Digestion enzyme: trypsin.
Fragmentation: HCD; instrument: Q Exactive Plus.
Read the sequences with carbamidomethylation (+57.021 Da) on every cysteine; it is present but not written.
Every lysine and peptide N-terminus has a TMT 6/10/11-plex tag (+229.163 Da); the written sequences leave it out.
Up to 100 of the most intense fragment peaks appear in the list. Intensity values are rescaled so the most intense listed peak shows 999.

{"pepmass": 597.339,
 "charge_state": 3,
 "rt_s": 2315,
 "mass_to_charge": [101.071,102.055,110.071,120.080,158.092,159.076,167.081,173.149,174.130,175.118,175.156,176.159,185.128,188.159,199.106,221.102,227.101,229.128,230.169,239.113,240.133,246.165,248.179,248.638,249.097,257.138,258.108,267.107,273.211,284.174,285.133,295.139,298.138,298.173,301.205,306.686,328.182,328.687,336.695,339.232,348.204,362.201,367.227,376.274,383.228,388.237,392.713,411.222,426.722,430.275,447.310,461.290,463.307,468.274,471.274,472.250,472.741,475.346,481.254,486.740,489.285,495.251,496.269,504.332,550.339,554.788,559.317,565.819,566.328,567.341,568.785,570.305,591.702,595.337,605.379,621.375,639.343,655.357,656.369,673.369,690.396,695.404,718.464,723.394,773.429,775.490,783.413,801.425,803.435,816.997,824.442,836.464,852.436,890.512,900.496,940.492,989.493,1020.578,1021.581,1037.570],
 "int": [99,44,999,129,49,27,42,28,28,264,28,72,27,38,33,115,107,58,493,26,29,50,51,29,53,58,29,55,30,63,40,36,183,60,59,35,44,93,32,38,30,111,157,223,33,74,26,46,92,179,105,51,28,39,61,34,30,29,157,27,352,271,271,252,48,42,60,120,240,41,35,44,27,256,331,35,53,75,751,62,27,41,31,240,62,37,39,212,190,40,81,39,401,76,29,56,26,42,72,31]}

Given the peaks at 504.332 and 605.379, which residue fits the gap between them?
The spacing comes out at 101.047. That corresponds to threonine (T), residue mass 101.048.

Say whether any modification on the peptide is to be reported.
Yes, deamidation on N8.

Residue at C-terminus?
Lysine, K.

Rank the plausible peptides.
ASTPSQVN(deam)GITGAK
Posterior probability: 0.99
Could also be: none close

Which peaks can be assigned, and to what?
intact tag (230.17); b3 (489.29); y4 (605.38); y3 (504.33); y1 (376.27); b6 (801.43); y2 (447.31); immonium Q (101.07); y7 (890.51); b5-18 (655.36); b2 (388.24); a6 (773.43); b5 (673.37); b3-18 (471.27); y9^2+ (559.32); b1 (301.21); a3 (461.29); b6-18 (783.41); y6 (775.49); y5 (718.46); a1 (273.21); b7 (900.50)

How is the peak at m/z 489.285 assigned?
m/z 489.285: b3, the first 3 residues (AST), charge 1+.

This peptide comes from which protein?
Myb-binding protein 1A (Mybbp1a, Q7TPV4), residues 1230 to 1243.

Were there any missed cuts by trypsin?
None present.

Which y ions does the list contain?
y1, y2, y3, y4, y5, y6, y7 and y9.